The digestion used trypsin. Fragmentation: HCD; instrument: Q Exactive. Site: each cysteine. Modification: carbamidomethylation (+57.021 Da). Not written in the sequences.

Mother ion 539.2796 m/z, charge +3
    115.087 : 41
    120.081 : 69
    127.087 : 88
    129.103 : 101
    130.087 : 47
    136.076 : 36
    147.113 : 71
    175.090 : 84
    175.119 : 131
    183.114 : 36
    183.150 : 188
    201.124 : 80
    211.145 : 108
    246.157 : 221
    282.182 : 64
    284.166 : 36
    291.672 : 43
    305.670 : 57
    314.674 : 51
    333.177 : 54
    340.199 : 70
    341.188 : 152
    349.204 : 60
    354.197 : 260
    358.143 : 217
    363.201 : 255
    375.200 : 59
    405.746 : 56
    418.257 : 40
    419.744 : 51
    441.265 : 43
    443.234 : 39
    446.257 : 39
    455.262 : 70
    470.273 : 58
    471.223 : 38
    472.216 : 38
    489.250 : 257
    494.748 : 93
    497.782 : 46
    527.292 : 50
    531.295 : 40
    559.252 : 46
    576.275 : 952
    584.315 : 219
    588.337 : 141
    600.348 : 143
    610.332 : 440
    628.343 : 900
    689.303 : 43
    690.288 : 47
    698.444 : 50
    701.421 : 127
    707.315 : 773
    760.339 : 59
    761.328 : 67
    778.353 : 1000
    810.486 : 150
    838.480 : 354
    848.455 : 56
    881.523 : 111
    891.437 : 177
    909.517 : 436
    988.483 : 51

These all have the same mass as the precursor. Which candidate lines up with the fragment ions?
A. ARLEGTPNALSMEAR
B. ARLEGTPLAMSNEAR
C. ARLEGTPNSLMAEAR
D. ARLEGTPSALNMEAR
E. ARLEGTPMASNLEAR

Pick B, ARLEGTPLAMSNEAR.

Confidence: 0.99
Labelled peaks: 778.353 -> y7 | 576.275 -> y5 | 628.343 -> b6 | 707.315 -> y6 | 610.332 -> b6-H2O | 909.517 -> b9 | 838.480 -> b8 | 354.197 -> b7-H2O^2 | 363.201 -> b7^2 | 246.157 -> y2 | 183.150 -> int PL-CO | 891.437 -> y8 | 810.486 -> a8 | 600.348 -> a6 | 175.119 -> y1 | 881.523 -> a9 | 211.145 -> int PL | 494.748 -> y9^2 | 455.262 -> b9^2 | 761.328 -> y7-NH3 | 282.182 -> int PLA | 375.200 -> y3 | 760.339 -> y7-H2O | 470.273 -> b4 | 305.670 -> b6-H2O^2 | 419.744 -> b8^2 | 314.674 -> b6^2 | 988.483 -> y9 | 527.292 -> b5 | 690.288 -> y6-NH3 | 559.252 -> y5-NH3 | 689.303 -> y6-H2O | 446.257 -> b9-H2O^2 | 472.216 -> y4-NH3